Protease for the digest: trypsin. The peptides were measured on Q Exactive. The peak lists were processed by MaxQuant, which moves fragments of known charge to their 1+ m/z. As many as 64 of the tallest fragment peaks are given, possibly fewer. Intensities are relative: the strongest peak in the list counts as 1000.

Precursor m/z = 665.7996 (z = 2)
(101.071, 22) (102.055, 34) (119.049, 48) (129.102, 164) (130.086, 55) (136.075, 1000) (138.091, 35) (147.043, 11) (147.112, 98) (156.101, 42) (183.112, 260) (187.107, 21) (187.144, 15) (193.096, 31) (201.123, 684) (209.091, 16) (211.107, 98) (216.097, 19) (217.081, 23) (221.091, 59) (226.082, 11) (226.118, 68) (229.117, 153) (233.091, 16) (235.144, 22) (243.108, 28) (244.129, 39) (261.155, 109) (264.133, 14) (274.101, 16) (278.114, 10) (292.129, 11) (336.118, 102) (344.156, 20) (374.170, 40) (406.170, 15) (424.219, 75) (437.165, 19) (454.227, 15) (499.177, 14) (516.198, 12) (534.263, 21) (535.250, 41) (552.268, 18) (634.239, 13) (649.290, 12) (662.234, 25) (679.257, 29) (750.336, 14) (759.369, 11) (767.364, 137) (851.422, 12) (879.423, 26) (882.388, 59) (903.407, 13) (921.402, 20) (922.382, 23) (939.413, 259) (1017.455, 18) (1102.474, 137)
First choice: EVYGDTNQYNK
Estimated confidence: 99%
PTMs: none | Calculated monoisotopic mass: 1329.5837 Da | Error: +0.7 ppm | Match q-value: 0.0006 | Order not fixed by the main ion series: E1-V2, T6-Q8
Explained peaks:
101.071	imm. Q
102.055	a(1)
129.102	y(1)-H2O
130.086	y(1)-NH3
136.075	imm. Y
147.112	y(1)
193.096	YG-CO internal
201.123	a(2)
211.107	b(2)-H2O
216.097	TN internal
217.081	DT internal
221.091	YG internal
229.117	b(2)
243.108	NQ internal
244.129	y(2)-NH3
261.155	y(2)
264.133	QY-CO internal
274.101	GDT internal
278.114	YN internal
292.129	QY internal
336.118	YGD internal
344.156	TNQ internal
374.170	b(3)-H2O
406.170	NQY internal
424.219	y(3)
437.165	YGDT internal
534.263	y(4)-H2O
535.250	y(4)-NH3
649.290	y(5)-NH3
750.336	y(6)-NH3
767.364	y(6)
882.388	y(7)
921.402	y(8)-H2O
922.382	y(8)-NH3
939.413	y(8)
1102.474	y(9)